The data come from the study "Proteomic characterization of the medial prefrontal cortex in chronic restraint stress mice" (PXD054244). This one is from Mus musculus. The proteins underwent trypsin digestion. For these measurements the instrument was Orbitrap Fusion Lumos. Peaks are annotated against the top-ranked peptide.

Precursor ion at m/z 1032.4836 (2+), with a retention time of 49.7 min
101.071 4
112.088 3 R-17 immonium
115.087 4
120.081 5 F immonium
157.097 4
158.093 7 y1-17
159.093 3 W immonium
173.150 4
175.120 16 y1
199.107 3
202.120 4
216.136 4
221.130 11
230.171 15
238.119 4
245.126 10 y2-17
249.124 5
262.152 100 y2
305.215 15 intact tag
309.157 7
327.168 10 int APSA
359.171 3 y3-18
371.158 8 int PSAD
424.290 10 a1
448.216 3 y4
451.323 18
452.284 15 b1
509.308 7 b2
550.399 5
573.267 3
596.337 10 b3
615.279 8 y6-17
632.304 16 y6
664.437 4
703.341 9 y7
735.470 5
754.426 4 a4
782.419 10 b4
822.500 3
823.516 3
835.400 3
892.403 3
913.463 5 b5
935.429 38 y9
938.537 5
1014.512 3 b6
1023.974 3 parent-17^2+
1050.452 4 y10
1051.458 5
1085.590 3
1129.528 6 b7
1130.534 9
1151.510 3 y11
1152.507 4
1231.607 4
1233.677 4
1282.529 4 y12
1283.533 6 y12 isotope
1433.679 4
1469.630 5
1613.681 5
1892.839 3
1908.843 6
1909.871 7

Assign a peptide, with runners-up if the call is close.
(tmtpro)-FGSWMTDTMAPSADSR (0.99)